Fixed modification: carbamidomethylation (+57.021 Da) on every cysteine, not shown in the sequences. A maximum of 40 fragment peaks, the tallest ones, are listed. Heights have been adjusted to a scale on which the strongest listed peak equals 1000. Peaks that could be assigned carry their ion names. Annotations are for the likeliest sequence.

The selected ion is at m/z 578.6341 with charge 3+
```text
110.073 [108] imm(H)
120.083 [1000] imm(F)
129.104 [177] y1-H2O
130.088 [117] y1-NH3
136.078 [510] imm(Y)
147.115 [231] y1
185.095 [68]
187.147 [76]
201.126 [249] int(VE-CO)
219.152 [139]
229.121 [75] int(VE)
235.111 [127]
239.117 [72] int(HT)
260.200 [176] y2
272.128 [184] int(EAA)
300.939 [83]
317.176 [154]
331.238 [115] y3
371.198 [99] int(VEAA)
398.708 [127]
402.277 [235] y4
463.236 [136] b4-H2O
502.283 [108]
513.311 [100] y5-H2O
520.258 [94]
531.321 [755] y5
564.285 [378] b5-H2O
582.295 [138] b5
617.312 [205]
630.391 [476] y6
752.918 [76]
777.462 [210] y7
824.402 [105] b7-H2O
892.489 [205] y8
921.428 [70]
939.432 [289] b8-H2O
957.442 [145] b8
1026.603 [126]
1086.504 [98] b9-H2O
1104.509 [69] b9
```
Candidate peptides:
1. ETIHTPYDFVEAAIK 90%
Modifications: none
Molecular formula: C80H120N18O25
Monoisotopic mass: 1732.8672 Da
Precursor mass error: +7.6 ppm
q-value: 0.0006
Stretches of unproven order: E1-T5, P6-Y7

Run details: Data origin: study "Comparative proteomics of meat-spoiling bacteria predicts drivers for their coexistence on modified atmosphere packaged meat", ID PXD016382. The sample: material: bacterial cells; medium: meat simulation medium; time: exponential growth phase. Peptides were produced with trypsin as the protease. Precursors were fragmented using HCD; instrument: Q Exactive HF-X.